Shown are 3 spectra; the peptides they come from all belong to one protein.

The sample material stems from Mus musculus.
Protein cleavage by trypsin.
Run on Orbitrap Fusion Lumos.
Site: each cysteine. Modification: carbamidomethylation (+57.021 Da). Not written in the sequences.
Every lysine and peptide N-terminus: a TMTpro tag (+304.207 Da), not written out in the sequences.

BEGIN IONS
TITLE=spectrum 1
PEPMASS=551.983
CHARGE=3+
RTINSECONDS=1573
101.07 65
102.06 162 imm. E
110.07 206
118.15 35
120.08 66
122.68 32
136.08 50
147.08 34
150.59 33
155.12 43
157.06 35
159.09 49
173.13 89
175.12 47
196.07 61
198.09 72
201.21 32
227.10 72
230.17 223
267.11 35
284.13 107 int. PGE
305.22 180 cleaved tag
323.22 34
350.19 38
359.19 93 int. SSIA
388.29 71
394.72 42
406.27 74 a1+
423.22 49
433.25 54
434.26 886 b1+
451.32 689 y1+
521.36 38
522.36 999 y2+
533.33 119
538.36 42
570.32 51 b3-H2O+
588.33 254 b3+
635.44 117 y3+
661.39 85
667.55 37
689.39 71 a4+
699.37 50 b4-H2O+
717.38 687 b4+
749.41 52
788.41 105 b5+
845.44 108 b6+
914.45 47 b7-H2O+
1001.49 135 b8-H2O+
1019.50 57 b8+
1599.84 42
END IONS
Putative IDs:
#1 EPGEAGSSIAK - 99%

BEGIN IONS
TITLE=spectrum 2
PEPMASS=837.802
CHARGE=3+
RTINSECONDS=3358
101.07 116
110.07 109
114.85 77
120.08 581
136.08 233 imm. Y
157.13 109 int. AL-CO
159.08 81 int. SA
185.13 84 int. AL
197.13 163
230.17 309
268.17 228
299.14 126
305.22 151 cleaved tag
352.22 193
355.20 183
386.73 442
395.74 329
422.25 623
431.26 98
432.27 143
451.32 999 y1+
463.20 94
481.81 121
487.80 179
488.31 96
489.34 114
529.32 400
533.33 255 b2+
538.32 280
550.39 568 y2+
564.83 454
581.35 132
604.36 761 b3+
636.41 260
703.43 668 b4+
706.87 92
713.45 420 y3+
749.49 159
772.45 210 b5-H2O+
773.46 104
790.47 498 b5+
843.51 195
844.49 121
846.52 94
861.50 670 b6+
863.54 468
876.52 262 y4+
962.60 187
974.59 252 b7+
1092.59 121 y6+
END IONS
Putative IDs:
#1 EVAVSALTALCSEYYVK - 90%

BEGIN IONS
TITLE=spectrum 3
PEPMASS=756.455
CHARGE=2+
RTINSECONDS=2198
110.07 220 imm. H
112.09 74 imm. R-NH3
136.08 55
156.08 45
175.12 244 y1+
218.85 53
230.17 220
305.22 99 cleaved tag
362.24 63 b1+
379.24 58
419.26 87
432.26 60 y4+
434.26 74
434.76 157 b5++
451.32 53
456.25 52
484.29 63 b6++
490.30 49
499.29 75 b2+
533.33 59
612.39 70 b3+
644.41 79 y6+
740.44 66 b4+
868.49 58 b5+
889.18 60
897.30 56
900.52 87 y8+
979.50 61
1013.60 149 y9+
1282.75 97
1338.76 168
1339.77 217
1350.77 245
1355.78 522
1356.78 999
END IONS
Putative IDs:
#1 GHLQQVLSGLR - 99%

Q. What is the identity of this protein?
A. Tubulin-specific chaperone D (Tbcd, Q8BYA0).

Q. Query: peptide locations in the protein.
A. EVAVSALTALCSEYYVK (729-745), EPGEAGSSIAK (746-756), GHLQQVLSGLR (791-801).

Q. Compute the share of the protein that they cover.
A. They cover 3% of the protein, 39 of its 1196 residues.